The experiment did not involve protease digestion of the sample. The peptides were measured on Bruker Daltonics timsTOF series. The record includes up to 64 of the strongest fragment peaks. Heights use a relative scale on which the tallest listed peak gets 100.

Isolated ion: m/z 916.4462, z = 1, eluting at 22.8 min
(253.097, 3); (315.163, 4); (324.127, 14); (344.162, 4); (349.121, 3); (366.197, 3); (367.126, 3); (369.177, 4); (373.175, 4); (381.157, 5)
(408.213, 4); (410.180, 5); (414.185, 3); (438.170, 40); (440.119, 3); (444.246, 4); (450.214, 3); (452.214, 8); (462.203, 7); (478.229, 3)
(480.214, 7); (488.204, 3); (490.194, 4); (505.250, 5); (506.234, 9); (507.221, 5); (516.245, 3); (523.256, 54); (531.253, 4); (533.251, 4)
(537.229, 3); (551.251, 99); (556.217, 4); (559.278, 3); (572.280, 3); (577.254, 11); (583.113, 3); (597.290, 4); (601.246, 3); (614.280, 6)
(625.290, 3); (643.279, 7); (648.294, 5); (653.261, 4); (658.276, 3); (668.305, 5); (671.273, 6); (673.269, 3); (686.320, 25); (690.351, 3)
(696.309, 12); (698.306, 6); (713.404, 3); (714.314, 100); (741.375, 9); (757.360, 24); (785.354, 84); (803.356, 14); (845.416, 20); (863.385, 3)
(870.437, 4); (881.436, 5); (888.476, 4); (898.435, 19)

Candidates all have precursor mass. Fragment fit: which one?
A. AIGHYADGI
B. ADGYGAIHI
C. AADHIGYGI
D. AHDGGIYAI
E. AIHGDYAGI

Result: D, AHDGGIYAI. Tally of matched b and y ions: 2 for A, 3 for B, 2 for C, 8 for D and 2 for E.

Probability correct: 99%
Peak assignments: 324.127 = b3, 366.197 = y3, 381.157 = b4, 410.180 = a5, 438.170 = b5, 523.256 = a6, 533.251 = b6-H2O, 551.251 = b6, 686.320 = a7, 690.351 = y7-H2O, 696.309 = b7-H2O, 714.314 = b7, 757.360 = a8, 785.354 = b8, 845.416 = y8, 898.435 = precursor-H2O